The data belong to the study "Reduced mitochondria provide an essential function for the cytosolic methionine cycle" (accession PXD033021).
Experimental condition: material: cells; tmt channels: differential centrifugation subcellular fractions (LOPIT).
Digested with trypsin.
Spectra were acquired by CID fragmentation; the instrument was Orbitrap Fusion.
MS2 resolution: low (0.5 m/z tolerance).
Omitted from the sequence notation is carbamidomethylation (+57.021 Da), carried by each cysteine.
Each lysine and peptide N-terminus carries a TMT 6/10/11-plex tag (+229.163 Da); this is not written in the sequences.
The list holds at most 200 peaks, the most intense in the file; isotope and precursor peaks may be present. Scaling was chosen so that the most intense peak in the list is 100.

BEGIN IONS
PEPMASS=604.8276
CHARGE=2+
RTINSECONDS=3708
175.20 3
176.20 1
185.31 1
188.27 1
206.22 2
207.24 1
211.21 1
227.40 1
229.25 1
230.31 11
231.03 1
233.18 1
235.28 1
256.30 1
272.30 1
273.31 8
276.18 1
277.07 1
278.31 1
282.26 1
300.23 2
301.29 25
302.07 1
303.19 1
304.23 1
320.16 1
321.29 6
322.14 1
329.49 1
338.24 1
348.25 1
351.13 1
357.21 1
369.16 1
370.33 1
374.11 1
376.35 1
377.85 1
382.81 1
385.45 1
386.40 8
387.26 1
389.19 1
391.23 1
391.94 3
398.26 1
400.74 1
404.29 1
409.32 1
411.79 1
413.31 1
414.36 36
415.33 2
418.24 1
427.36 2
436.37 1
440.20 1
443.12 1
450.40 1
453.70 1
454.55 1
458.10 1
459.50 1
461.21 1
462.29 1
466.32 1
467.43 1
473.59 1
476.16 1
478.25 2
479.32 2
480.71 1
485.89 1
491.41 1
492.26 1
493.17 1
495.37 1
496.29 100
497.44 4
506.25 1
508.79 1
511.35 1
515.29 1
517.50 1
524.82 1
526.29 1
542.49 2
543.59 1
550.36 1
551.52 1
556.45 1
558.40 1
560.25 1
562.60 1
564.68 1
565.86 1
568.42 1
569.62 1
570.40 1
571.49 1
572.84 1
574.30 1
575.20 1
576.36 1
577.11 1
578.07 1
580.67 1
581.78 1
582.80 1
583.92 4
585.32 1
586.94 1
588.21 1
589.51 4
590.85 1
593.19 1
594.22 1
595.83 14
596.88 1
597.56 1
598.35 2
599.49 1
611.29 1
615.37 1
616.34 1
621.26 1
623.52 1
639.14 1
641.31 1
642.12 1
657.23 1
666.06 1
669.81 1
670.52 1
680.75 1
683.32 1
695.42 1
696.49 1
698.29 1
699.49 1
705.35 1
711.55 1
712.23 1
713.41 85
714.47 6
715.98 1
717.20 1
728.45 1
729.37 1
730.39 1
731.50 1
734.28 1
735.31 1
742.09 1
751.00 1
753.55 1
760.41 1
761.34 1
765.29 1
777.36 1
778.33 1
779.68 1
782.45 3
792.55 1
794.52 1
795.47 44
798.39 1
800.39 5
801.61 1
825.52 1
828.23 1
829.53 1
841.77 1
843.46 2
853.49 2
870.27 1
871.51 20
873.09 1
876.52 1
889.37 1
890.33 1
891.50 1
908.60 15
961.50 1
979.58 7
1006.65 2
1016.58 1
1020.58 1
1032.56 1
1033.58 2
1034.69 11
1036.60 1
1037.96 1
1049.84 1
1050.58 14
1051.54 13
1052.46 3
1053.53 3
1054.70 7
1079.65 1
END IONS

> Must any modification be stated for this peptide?
No, none to report.

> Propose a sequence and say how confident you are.
ALPSDSAYR
Confidence in the match: 0.99

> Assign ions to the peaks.
175.20	y1
496.29	y4
795.47	y7
908.60	y8
301.29	b1
414.36	b2
713.41	b5
800.39	b6
871.51	b7
1034.69	b8
321.29	y2-NH3
782.45	b6-H2O
853.49	b7-H2O
273.31	a1
386.40	a2
1006.65	a8
595.83	precursor-H2O++
415.33	b2 iso1
497.44	y4 iso1
714.47	b5 iso1